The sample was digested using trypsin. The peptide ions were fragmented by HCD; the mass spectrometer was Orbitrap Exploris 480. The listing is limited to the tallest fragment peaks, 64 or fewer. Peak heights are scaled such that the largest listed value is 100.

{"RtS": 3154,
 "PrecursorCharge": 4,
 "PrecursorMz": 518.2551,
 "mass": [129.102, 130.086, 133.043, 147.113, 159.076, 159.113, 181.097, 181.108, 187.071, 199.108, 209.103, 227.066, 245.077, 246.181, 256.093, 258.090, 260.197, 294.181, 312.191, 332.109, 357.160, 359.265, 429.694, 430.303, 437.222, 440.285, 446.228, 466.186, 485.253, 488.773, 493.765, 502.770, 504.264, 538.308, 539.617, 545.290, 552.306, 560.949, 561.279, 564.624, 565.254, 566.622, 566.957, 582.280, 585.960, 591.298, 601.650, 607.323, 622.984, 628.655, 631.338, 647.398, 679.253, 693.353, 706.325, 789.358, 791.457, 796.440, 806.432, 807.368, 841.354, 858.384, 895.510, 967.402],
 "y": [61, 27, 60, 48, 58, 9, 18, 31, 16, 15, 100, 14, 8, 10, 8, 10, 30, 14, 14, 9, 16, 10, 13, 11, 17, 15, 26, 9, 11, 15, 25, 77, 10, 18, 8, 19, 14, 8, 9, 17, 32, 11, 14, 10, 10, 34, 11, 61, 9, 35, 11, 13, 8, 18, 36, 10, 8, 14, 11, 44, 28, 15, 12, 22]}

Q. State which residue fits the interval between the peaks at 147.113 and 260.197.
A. The peaks are 113.084 apart, matching leucine or isoleucine (L/I) with residue mass 113.084.

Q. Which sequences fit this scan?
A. HAPC[Carbamidomethyl]VKPTLVC[Carbamidomethyl]TDSDELK - near certain

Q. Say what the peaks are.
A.
  129.10 y_1-H2O+
  130.09 y_1-NH3+
  133.04 immonium C(cam)
  147.11 y_1+
  181.10 internal PT-H2O
  181.11 a_2+
  199.11 internal PT
  209.10 b_2+
  227.07 internal DE-H2O
  245.08 internal DE
  258.09 internal PC[Carbamidomethyl]
  260.20 y_2+
  294.18 internal PTL-H2O
  312.19 internal PTL
  332.11 internal SDE
  357.16 internal PC[Carbamidomethyl]V
  437.22 b_8-H2O++
  440.29 internal KPTL
  446.23 b_8++
  466.19 b_4+
  485.25 internal PC[Carbamidomethyl]VK
  493.77 b_9-H2O++
  502.77 b_9++
  504.26 y_4+
  552.31 b_10++
  565.25 b_5+
  591.30 y_5+
  693.35 b_6+
  706.33 y_6+
  789.36 y_7-H2O+
  807.37 y_7+
  967.40 y_8+

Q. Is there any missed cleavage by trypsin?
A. No missed cleavages.